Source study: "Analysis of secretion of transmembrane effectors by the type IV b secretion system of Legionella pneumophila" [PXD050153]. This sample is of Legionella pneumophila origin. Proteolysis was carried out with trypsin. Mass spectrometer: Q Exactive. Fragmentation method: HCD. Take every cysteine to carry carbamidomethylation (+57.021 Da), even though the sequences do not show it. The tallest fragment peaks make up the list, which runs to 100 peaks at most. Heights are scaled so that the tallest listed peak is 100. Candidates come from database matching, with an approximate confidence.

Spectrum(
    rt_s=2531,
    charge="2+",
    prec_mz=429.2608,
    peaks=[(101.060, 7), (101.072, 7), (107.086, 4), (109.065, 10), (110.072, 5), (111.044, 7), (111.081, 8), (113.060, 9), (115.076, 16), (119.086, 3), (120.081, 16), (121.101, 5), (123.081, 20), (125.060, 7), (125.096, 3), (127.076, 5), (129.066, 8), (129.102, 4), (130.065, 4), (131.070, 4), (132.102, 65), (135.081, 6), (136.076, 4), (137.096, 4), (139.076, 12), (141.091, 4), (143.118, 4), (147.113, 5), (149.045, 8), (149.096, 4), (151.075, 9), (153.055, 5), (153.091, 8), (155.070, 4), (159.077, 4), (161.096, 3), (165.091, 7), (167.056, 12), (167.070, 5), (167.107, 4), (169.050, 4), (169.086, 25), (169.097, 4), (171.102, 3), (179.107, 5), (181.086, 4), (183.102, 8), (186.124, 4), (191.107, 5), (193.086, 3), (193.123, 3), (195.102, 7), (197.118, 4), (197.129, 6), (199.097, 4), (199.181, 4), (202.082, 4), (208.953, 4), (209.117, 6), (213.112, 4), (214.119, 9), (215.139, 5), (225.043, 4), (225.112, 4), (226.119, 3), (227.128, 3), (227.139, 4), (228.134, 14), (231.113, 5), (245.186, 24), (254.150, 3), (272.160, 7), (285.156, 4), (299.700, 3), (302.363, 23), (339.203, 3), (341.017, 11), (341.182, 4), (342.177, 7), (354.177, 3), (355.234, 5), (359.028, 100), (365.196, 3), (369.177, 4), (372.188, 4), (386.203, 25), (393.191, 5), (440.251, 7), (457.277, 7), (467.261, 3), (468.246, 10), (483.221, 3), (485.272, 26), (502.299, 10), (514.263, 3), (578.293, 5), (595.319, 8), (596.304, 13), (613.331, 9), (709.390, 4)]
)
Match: TGINVQLL
Confidence in the match: confident
Modifications: none; Molecular formula: C38H68N10O12; Calculated mass: 856.5018 Da; Explained intensity: 28%; Backbone bonds with an ion: 6 of 7; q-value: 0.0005; Neutral mass: 856.507 Da; Specificity: one end was not made by the enzyme; Order taken from the database: T1-G2
Fragment matches:
  132.102 y1
  485.272 b5
  386.203 b4
  245.186 y2
  596.304 b6-NH3
  468.246 b5-NH3
  613.331 b6
  595.319 b6-H2O
  101.072 immonium Q
  342.177 int(NVQ)
  457.277 a5
  272.160 b3
  355.234 y3-H2O
  369.177 b4-NH3
  285.156 int(GIN)
  709.390 b7-NH3
  159.077 b2
  254.150 b3-H2O
  467.261 b5-H2O